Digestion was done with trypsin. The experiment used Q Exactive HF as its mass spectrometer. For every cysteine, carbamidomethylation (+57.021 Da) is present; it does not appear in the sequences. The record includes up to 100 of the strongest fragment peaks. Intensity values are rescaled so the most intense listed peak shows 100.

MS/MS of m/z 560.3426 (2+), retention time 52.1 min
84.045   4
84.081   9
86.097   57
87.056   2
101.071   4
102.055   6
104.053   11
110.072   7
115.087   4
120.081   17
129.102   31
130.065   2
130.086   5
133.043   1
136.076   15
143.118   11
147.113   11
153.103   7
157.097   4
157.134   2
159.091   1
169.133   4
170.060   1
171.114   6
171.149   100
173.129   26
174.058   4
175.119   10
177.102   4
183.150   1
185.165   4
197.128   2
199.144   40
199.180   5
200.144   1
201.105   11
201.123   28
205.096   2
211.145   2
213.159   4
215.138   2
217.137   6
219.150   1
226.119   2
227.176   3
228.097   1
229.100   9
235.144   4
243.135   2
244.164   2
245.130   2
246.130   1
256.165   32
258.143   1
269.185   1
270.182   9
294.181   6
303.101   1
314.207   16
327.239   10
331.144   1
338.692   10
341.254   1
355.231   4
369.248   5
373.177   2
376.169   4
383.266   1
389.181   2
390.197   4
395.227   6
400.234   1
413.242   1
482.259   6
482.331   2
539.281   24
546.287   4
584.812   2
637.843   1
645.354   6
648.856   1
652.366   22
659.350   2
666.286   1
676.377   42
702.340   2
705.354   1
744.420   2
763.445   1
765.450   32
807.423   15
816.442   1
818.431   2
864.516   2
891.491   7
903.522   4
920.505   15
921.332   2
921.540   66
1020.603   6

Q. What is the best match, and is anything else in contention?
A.
- VVGVLLGTSFK, probability 98%

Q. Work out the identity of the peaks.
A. 84.081 imm. K-NH3, 86.097 imm. L/I, 120.081 imm. F, 129.102 y1-H2O, 130.086 y1-NH3, 143.118 internal LG-CO, 147.113 y1, 157.097 internal VG, 171.114 internal LG, 171.149 a2, 185.165 internal VL-CO, 199.144 b2, 199.180 internal LL-CO, 213.159 internal VL, 227.176 internal LL, 256.165 b3, 270.182 internal GVL, 294.181 y2, 327.239 a4, 355.231 b4, 369.248 internal VGVL, 383.266 internal GVLL, 482.259 y4, 539.281 y5, 652.366 y6, 765.450 y7, 864.516 y8, 903.522 y9-H2O, 921.540 y9, 1020.603 y10

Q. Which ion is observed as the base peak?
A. The m/z 171.149 peak is a2, meaning the first 2 residues (VV), charge 1+, minus CO.

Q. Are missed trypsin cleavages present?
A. No missed sites.

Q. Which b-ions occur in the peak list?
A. b2, b3 and b4.